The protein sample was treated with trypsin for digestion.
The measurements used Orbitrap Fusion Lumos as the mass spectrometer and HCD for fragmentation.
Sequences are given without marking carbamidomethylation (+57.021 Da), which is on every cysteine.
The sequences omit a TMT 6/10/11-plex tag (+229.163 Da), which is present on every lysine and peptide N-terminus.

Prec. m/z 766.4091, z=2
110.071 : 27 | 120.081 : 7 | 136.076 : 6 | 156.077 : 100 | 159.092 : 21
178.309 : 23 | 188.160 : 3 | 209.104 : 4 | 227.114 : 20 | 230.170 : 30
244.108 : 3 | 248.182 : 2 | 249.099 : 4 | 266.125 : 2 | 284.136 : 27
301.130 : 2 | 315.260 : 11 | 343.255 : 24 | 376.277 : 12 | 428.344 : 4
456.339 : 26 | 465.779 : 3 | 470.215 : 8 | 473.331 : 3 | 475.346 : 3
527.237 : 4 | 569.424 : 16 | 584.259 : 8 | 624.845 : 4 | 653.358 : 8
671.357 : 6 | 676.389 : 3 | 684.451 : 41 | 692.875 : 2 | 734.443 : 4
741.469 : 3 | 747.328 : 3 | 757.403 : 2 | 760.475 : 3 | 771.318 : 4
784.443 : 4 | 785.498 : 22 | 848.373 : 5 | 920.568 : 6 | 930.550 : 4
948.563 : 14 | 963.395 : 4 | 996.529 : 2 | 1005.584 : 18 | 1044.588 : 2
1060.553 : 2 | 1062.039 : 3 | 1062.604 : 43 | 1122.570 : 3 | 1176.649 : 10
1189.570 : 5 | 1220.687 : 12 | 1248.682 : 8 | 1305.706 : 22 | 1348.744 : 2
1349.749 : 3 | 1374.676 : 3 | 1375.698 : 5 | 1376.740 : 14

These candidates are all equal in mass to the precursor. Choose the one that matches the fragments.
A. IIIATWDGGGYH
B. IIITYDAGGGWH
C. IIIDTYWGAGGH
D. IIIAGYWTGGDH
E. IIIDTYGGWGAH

E. Count the b and y ions that match: 7 for A, 9 for B, 13 for C, 7 for D and 21 for E.

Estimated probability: 0.99
Peak annotations: y1 = 156.077; b8 = 1062.604; b4 = 684.451; intact tag = 230.170; imm. H = 110.071; y3 = 284.136; b2 = 456.339; b1 = 343.255; b10 = 1305.706; b5 = 785.498; imm. W = 159.092; y2 = 227.114; b7 = 1005.584; b3 = 569.424; b6 = 948.563; b11 = 1376.740; a9 = 1220.687; a1 = 315.260; b9 = 1248.682; y6 = 584.259; y4 = 470.215; imm. Y = 136.076; a6 = 920.568; y8 = 848.373; y11 = 1189.570; y5 = 527.237; y2-H2O = 209.104; y9 = 963.395; b6-H2O = 930.550; a2 = 428.344; y7 = 747.328; int. GW = 244.108; a11 iso1 = 1349.749; int. GGW = 301.130; precursor-H2O++ = 757.403; y3-H2O = 266.125; a11 = 1348.744; b8-H2O = 1044.588